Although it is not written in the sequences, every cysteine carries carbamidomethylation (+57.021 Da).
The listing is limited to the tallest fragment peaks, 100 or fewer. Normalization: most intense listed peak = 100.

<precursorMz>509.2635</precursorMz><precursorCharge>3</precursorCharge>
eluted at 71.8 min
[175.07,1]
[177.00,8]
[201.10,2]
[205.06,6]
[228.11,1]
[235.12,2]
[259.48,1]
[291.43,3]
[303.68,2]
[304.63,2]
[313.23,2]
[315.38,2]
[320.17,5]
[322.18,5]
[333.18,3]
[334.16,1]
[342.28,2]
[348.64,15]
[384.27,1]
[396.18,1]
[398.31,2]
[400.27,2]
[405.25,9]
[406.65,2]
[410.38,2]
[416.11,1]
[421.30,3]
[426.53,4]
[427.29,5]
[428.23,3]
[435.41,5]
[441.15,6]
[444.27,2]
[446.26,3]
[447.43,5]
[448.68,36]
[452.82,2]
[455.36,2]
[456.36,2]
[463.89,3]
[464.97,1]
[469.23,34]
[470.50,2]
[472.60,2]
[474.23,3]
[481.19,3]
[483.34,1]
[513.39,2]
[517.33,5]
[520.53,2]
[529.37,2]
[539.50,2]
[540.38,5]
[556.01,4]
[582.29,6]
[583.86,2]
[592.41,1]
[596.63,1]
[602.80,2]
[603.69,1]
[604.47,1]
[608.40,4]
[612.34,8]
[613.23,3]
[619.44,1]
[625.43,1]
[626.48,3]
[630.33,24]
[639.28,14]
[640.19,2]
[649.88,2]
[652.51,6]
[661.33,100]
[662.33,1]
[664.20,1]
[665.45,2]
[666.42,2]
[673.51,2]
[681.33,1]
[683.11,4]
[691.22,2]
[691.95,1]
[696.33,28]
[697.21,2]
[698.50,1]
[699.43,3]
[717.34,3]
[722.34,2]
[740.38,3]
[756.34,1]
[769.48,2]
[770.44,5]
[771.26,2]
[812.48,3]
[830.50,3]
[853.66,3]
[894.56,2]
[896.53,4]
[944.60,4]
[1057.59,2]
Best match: GFPNTISIGGLFM[Oxidation]R, firm, 99%
Molecular formula: C69H108N18O19S
Calculated monoisotopic mass: 1524.7759 Da
Precursor error: -4.7 ppm
Intensity explained: 62%
Bond coverage: 9 of 13
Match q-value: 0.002
Observed mass: 1524.769 Da
Cleavage: one end was not made by the enzyme
Residues whose order the peaks leave open: G1-F2, P3-T5, M13-R14
Assignments: [(205.06, "b(2)"), (322.18, "y(2)"), (348.64, "y(6)^2+"), (405.25, "y(7)^2+"), (444.27, "b(9)^2+"), (448.68, "y(8)^2+"), (469.23, "y(3)"), (517.33, "b(5)"), (529.37, "b(11)^2+"), (582.29, "y(4)"), (612.34, "b(6)-18"), (613.23, "b(6)-18 iso1"), (630.33, "b(6)"), (639.28, "y(5)"), (640.19, "y(5) iso1"), (661.33, "y(12)^2+"), (696.33, "y(6)"), (697.21, "y(6) iso1"), (717.34, "b(7)"), (830.50, "b(8)"), (896.53, "y(8)"), (944.60, "b(10)")]

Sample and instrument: Species listed for the study: Mus musculus and Rattus norvegicus. Recorded for this sample: method: Orbitrap Elite, nanoLC-MS/MS, CID top-10, positive; genotype: wild type; treatment: affinity purification with anti-GluA1-4 antibody mix. The protein sample was treated with trypsin for digestion. The peptide ions were fragmented by CID. Expect fragment mass errors of up to 0.5 m/z.